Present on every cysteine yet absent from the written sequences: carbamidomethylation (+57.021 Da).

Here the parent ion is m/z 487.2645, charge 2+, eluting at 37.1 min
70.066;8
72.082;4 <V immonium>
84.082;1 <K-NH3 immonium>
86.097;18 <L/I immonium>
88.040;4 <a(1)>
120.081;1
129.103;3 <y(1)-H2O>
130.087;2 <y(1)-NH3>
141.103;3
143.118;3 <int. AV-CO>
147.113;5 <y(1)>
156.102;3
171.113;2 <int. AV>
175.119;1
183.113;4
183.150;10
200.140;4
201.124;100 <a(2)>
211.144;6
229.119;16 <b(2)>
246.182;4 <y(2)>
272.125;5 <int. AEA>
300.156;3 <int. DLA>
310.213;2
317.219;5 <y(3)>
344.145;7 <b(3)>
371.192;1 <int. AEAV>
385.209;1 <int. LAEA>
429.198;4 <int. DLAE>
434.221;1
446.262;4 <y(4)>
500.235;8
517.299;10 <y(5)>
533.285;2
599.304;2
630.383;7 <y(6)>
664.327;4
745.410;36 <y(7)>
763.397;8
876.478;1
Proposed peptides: {"DIDLAEAVK": 0.99}
Mods: none | Elemental formula: C42H72N10O16 | Theoretical neutral mass: 972.5128 Da | Error: +1.7 ppm | Intensity explained: 79% | Cleavages seen: 7 of 8 | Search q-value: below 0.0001 | Species: Photorhabdus laumondii

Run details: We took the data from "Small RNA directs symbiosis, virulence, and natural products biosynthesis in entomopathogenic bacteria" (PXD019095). The sample was taken from Photorhabdus laumondii. The study examines how the Hfq-dependent small RNA ArcZ controls specialized metabolite production in entomopathogenic bacteria by base-pairing with the mRNA of the repressor HexA. Label-free proteomics of bacterial cell pellets was used alongside transcriptomics to describe the regulon. enzyme=trypsin. The mass spectrometer was Q Exactive.